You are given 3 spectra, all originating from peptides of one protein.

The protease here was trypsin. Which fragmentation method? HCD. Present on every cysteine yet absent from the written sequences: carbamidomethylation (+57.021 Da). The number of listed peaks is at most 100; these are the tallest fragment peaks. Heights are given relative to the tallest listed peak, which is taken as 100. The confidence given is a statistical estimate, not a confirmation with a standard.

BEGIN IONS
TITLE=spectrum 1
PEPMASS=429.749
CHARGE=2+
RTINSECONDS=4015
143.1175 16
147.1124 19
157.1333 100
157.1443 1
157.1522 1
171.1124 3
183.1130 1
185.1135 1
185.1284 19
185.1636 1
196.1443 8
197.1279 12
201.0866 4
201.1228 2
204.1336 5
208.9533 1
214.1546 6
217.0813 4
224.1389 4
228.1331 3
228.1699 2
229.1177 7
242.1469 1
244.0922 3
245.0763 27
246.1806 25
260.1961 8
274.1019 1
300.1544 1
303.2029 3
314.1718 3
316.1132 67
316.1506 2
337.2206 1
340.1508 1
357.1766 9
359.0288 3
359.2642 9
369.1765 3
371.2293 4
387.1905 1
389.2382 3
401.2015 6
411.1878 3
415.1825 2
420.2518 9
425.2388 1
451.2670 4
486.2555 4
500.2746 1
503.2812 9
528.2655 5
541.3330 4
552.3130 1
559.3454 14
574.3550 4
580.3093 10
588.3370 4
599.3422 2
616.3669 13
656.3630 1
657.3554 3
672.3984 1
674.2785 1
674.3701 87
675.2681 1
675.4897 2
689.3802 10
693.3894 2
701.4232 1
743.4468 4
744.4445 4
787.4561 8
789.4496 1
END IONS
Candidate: ALDEALVK [secure, 99%]
Ions assigned:
mz,ion
147.1124,y1
157.1333,a2
185.1284,b2
201.0866,internal EA
201.1228,internal LD-CO
217.0813,internal DE-CO
228.1699,y2-H2O
229.1177,internal LD
245.0763,internal DE
246.1806,y2
300.1544,b3
314.1718,internal EAL
316.1132,internal DEA
359.2642,y3
411.1878,b4-H2O
541.3330,y5-H2O
559.3454,y5
656.3630,y6-H2O
674.3701,y6
787.4561,y7

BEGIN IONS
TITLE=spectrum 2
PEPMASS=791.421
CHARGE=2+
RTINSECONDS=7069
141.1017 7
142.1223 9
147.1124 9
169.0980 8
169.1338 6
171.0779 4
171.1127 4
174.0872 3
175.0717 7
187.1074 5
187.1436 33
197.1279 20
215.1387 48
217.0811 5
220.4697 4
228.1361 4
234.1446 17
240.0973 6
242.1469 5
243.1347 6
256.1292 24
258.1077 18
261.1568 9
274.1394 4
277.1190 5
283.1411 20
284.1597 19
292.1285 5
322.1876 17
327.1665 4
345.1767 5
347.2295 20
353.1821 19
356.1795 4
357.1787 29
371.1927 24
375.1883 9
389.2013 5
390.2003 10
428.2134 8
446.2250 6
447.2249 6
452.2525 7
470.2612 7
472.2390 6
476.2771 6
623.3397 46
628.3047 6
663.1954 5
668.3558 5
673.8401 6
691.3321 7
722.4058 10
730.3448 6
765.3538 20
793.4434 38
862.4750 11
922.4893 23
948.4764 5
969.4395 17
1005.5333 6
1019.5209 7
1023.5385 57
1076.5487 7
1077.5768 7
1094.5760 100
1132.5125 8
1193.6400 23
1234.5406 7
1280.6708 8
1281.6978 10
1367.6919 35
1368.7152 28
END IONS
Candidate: ITSSVATEAVFELSK [secure, 99%]
Ions assigned:
mz,ion
147.1124,y1
169.0980,internal SV-H2O
171.1127,internal VA
175.0717,internal SS
187.1074,internal SV
187.1436,a2
197.1279,b2-H2O
215.1387,b2
234.1446,y2
243.1347,internal EL
256.1292,internal SSV-H2O
274.1394,internal SSV
277.1190,internal FE
284.1597,b3-H2O
345.1767,internal SSVA
347.2295,y3
371.1927,b4-H2O
375.1883,internal TSSV
389.2013,b4
390.2003,internal FEL
447.2249,internal EAVF
470.2612,b5-H2O
476.2771,y4
623.3397,y5
722.4058,y6
793.4434,y7
922.4893,y8
1005.5333,y9-H2O
1023.5385,y9
1076.5487,y10-H2O
1094.5760,y10
1193.6400,y11
1280.6708,y12
1367.6919,y13

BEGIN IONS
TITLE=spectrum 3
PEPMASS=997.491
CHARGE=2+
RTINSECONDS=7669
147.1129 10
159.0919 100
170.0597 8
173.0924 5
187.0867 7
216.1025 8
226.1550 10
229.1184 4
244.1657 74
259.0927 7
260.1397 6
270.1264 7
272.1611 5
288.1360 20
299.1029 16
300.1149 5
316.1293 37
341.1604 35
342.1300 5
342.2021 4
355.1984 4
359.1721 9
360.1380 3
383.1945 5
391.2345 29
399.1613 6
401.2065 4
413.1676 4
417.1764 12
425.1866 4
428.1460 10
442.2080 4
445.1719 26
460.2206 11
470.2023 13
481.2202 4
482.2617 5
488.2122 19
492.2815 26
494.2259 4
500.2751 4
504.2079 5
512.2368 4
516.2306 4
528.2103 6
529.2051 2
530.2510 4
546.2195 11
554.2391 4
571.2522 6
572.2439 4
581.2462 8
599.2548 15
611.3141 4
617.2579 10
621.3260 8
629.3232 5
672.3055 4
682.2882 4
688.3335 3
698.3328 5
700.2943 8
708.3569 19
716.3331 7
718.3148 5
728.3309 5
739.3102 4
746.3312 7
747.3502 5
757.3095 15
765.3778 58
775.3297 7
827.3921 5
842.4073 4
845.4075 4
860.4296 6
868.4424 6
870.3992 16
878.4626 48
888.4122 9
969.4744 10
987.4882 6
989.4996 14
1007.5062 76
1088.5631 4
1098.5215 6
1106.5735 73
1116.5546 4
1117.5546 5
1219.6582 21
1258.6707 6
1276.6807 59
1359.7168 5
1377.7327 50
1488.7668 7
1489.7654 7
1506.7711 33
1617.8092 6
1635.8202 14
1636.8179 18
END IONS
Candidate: ATWEETGLVELGSETFPK [secure, 99%]
Ions assigned:
mz,ion
147.1129,y1
159.0919,imm. W
173.0924,b2
226.1550,y2-H2O
229.1184,internal VE
244.1657,y2
259.0927,internal EE
260.1397,internal TW-CO
270.1264,internal TW-H2O
272.1611,internal TGL
288.1360,internal TW
316.1293,internal WE
341.1604,b3-H2O
342.1300,internal EET-H2O
342.2021,internal LVE
359.1721,b3
360.1380,internal EET
391.2345,y3
401.2065,internal ETGL
417.1764,internal TWE
445.1719,internal WEE
460.2206,a4
470.2023,b4-H2O
488.2122,b4
492.2815,y4
546.2195,internal TWEE
617.2579,b5
621.3260,y5
700.2943,b6-H2O
708.3569,y6
757.3095,b7-H2O
765.3778,y7
775.3297,b7
870.3992,b8-H2O
878.4626,y8
888.4122,b8
969.4744,b9-H2O
987.4882,b9
989.4996,y9-H2O
1007.5062,y9
1088.5631,y10-H2O
1098.5215,b10-H2O
1106.5735,y10
1219.6582,y11
1258.6707,y12-H2O
1276.6807,y12
1359.7168,y13-H2O
1377.7327,y13
1488.7668,y14-H2O
1489.7654,y14-H2O 13C
1506.7711,y14
1617.8092,y15-H2O
1635.8202,y15
1636.8179,y15 13C

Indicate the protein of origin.
PpiC domain-containing protein (B9G79_06975, A0A1Z3N774, Bdellovibrio bacteriovorus).

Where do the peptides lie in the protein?
ALDEALVK (220-227), ATWEETGLVELGSETFPK (242-259), ITSSVATEAVFELSK (260-274).

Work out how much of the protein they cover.
12% coverage, from 41 of 346 residues.